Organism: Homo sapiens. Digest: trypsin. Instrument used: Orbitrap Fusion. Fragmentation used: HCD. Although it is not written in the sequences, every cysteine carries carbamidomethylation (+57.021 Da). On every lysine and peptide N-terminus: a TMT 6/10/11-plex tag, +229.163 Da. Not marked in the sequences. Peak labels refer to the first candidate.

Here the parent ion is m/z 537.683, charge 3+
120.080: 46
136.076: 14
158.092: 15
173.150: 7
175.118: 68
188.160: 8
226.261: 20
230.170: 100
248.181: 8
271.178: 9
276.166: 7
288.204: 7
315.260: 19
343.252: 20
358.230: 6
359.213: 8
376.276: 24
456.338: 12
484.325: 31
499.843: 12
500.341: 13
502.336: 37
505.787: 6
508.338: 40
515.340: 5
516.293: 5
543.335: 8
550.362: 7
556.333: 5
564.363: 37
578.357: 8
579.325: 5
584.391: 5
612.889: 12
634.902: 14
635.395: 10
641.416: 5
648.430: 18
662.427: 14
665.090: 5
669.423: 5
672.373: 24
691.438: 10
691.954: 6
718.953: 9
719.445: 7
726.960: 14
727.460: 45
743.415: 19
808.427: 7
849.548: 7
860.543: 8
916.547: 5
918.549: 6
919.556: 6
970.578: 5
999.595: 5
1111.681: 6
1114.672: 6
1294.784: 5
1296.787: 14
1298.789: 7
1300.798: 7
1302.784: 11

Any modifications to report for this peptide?
No, there is none to report.

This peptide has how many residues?
It contains 10 residues.

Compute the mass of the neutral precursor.
1610.027 Da, i.e. (m/z − 1.00728) × 3.

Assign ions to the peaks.
y1 +R at 175.118, y2 +I at 288.204, y4 +PV at 484.325, y8++ at 578.357, y9++ +L at 634.902, b1 +L at 343.252, b2 +L at 456.338, b3 +Q at 584.391, b4 +G at 641.416, b5++ +K at 499.843, b6++ +E at 564.363, b7++ +P at 612.889, b8++ +V at 662.427, b9++ +I at 718.953, y1-NH3 at 158.092, y2-NH3 at 271.178, a1 at 315.260, tag ion at 230.170, b5++ M+1 at 500.341

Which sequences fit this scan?
1. LLQGKEPVIR (99%)

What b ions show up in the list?
b1, b2, b3, b4, b5, b6, b7, b8 and b9.

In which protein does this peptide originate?
Lipase maturation factor 2 (LMF2, Q9BU23), residues 529 to 538.

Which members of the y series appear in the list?
y1, y2, y4, y8 and y9.